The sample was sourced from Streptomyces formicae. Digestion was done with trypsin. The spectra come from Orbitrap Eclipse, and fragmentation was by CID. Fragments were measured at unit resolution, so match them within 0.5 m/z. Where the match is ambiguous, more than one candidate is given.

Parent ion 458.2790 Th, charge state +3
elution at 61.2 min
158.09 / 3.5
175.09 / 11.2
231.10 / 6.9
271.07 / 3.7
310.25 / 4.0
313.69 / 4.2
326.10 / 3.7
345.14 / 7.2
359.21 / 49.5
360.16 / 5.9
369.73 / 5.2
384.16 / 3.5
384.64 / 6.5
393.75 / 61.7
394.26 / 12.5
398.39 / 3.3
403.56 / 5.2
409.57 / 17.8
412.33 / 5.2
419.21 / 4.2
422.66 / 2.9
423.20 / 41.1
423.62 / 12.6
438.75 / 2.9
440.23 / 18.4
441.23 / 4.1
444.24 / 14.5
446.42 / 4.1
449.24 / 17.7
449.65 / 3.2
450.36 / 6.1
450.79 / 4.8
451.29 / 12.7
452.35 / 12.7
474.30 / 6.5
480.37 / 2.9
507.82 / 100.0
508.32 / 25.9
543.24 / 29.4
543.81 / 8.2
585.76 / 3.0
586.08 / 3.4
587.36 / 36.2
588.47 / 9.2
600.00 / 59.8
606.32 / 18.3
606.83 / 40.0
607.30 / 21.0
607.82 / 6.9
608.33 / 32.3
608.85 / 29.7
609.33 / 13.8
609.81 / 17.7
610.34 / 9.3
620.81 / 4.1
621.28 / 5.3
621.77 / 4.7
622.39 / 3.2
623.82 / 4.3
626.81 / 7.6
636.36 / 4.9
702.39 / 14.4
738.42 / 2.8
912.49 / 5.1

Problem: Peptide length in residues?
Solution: Length: 9 residues.

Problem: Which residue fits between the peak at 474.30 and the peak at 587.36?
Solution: The gap comes to 113.06. The residue that fits is leucine or isoleucine (L/I), residue mass 113.08.

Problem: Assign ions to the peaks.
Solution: 158.09 is y1-NH3, 175.09 is y1, 359.21 is y3, 360.16 is y3 iso1, 393.75 is b4²⁺, 474.30 is y4, 507.82 is b6²⁺, 543.24 is b7²⁺, 587.36 is y5, 588.47 is y5 iso1, 600.00 is b8²⁺, 702.39 is y6, 912.49 is y8

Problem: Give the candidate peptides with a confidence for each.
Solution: [+304.2071]-RPIDIDALR 0.99

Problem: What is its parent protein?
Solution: histidinol-phosphate transaminase (KY5_0513, A0A291Q1B5), residues 3 to 11.

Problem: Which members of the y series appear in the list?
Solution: y1, y3, y4, y5, y6 and y8.

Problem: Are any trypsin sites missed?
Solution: Zero missed sites.